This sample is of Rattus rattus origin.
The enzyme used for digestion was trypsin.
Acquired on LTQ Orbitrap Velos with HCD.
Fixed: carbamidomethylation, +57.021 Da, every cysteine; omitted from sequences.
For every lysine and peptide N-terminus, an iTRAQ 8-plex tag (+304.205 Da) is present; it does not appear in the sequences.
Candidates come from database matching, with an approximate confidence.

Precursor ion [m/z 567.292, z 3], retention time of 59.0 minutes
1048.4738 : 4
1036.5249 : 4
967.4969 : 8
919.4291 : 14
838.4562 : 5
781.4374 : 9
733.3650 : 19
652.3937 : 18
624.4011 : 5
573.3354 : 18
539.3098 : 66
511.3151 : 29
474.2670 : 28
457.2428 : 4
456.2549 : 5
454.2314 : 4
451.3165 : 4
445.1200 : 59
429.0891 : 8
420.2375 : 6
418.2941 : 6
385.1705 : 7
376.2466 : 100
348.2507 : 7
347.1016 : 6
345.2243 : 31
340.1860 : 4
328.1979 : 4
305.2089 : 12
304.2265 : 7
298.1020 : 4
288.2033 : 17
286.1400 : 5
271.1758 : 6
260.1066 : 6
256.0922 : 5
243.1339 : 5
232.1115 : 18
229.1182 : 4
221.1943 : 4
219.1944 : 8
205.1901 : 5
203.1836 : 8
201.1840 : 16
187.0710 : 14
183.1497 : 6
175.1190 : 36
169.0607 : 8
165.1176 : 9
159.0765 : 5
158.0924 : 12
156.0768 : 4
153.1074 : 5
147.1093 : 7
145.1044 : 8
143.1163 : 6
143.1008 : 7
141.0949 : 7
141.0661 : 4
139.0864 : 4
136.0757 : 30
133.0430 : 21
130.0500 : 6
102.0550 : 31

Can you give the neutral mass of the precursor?
1698.854 Da, obtained as 3 × (m/z − 1.00728).

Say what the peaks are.
175.1190: y1 | 288.2033: y2 | 345.2243: y3 | 474.2670: y4 | 573.3354: y5 | 733.3650: y6 | 919.4291: y8 | 1048.4738: y9 | 376.2466: b1 | 539.3098: b2 | 652.3937: b3 | 781.4374: b4 | 838.4562: b5 | 967.4969: b6 | 158.0924: y1-NH3 | 271.1758: y2-NH3 | 328.1979: y3-NH3 | 456.2549: y4-H2O | 457.2428: y4-NH3 | 348.2507: a1 | 511.3151: a2 | 624.4011: a3 | 159.0765: int EG-CO | 169.0607: int EG-H2O | 187.0710: int EG | 229.1182: int VE | 232.1115: int CV-CO | 243.1339: int LE | 260.1066: int CV | 286.1400: int VEG | 347.1016: int GEC | 102.0550: imm(E) | 133.0430: imm(C(cam)) | 136.0757: imm(Y) | 305.2089: whole tag

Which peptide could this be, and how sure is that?
AYLEGECVEGLR (prob. 99%)

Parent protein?
Protein involved in peptide presentation (RT1.Ag, P70527, Rattus norvegicus), residues 158 to 169; number of other genes with the same peptide: 1.

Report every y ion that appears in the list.
y1, y2, y3, y4, y5, y6, y8 and y9.

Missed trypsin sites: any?
Zero missed sites.

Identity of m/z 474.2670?
m/z 474.2670: y4, the last 4 residues (EGLR), charge 1+.